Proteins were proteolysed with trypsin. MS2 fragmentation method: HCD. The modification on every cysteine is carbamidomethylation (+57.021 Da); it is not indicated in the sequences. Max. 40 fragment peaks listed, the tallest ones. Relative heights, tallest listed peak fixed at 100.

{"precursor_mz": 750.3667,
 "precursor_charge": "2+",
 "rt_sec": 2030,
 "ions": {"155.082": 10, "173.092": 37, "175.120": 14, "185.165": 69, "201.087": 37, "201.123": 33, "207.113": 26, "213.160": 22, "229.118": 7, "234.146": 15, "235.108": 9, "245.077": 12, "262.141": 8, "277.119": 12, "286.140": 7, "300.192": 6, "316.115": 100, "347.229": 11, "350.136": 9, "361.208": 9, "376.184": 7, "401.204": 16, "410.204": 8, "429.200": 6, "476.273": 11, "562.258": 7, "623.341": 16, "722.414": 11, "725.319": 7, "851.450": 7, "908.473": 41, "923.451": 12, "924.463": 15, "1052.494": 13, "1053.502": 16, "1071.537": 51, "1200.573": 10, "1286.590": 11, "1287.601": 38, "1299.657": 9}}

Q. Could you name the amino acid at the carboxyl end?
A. Lysine, symbol K.

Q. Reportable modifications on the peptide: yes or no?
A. No, none.

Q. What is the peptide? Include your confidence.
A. AEDIYGEVFEISK, 99%

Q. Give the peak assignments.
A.
ion	m/z
a2	173.092
b2	201.087
int. IS	201.123
int. DI	229.118
y2	234.146
int. ED	245.077
int. FE	277.119
int. GEV	286.140
b3	316.115
y3	347.229
int. YGE	350.136
a4	401.204
b4	429.200
y4	476.273
y5	623.341
y6	722.414
y7	851.450
y8	908.473
y9	1071.537
y11	1299.657

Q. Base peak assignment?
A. That's b3 at m/z 316.115, in other words the first 3 residues (AED), charge 1+.

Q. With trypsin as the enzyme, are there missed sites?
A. No, none.